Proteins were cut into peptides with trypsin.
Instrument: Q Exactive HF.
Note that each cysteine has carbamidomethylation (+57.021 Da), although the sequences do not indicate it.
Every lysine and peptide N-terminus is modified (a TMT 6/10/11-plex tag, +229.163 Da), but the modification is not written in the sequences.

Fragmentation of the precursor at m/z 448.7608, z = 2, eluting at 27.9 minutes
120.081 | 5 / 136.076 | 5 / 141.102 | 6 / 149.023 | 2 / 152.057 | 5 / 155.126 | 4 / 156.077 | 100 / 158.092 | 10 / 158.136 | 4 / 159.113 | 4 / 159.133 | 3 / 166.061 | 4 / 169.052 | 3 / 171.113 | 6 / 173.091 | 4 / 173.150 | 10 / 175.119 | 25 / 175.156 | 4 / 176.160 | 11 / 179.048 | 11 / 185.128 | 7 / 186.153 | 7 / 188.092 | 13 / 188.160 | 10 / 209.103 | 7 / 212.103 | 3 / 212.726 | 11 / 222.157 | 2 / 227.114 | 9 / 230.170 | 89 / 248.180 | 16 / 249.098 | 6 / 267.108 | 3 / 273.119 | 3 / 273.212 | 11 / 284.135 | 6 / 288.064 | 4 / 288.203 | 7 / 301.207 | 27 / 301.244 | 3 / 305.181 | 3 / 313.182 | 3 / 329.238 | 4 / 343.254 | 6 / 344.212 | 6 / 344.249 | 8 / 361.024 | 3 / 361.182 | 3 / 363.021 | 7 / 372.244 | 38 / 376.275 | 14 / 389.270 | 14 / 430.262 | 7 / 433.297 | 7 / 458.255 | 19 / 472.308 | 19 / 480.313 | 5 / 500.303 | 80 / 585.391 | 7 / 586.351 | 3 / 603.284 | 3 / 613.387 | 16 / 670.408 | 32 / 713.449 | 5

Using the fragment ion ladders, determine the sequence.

Precursor record: m/z 448.7608 | charge 2+ | neutral mass 895.507 Da.

The y ladder begins at 19.018 (water plus a proton) and is read from the C-terminus:
y1 156.077: +137.059 = H
y2 227.114: +71.037 = A
y3 284.135: +57.021 = G
Beyond the last y ion, up to the whole peptide (MH+): 612.38 = a gap (residues unknown)

b ions in order from the N-terminus, measured from a proton (1.007):
b1 301.207: +300.200 = A with the terminal +229.16
b2 372.244: +71.037 = A
b3 500.303: +128.059 = Q
b4 613.387: +113.084 = L/I
b5 670.408: +57.021 = G
Mass difference, last b ion to MH+ minus H2O: 208.10 = possibly A + H (order not shown)

Matched to AAQIGAH, 895.508 Da calc. These steps cannot tell L from I.

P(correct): 98%
Fragment annotation: 156.077 [y1]; 171.113 [internal IG]; 209.103 [y2-H2O]; 227.114 [y2]; 230.170 [intact tag]; 273.212 [a1]; 284.135 [y3]; 301.207 [b1]; 344.249 [a2]; 372.244 [b2]; 472.308 [a3]; 500.303 [b3]; 585.391 [a4]; 613.387 [b4]; 670.408 [b5]